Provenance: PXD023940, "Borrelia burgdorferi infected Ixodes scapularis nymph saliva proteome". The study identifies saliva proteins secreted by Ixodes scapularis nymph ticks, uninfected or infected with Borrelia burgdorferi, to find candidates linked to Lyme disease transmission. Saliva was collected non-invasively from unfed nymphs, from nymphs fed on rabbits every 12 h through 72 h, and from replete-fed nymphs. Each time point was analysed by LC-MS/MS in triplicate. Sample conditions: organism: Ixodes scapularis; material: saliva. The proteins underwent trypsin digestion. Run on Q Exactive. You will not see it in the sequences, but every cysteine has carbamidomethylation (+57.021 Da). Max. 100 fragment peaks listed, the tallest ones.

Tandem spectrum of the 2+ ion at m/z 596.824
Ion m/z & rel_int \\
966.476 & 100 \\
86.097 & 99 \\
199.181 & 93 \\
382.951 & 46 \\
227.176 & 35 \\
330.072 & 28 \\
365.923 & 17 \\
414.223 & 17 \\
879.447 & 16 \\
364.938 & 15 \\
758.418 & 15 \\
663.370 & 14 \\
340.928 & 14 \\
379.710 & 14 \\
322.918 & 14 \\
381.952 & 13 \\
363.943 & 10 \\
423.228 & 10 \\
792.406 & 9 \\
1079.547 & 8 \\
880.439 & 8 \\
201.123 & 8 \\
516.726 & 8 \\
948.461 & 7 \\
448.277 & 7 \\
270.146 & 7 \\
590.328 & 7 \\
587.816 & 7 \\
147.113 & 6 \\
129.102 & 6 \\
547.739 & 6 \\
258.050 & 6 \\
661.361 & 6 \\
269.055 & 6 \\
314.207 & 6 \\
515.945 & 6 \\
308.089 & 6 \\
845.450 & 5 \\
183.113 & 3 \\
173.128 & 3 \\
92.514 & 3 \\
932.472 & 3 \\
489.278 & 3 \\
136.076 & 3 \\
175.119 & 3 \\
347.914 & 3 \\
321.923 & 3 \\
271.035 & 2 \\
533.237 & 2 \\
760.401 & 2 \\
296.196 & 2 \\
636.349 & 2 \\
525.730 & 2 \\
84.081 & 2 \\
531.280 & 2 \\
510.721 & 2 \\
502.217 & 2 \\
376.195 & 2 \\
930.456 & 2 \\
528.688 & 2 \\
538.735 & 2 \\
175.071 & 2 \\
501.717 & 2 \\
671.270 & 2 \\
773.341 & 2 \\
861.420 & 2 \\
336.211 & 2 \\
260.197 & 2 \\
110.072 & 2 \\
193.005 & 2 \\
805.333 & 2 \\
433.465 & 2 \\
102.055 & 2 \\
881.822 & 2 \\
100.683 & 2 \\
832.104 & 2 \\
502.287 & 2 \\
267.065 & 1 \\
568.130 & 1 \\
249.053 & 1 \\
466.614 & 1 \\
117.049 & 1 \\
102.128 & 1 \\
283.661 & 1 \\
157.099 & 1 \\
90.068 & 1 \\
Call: LLSSESQSTLK, probability 0.99
Chemical formula: C50H89N13O20; Calculated monoisotopic mass: 1191.6347 Da; Matched intensity: 55%; Observed mass: 1191.633 Da
Identified fragments: 966.476 -> y9, 86.097 -> imm L/I, 199.181 -> a2, 227.176 -> b2, 879.447 -> y8, 663.370 -> y6, 792.406 -> y7, 1079.547 -> y10, 201.123 -> internal-LS, 948.461 -> y9-H2O, 448.277 -> y4, 587.816 -> precursor-H2O^2, 147.113 -> y1, 129.102 -> y1-H2O, 314.207 -> b3, 183.113 -> internal-LS-H2O, 173.128 -> internal-LS-CO, 296.196 -> b3-H2O, 84.081 -> imm K-NH3, 531.280 -> y10-H2O^2, 175.071 -> internal-SS, 861.420 -> y8-H2O, 260.197 -> y2, 102.055 -> imm E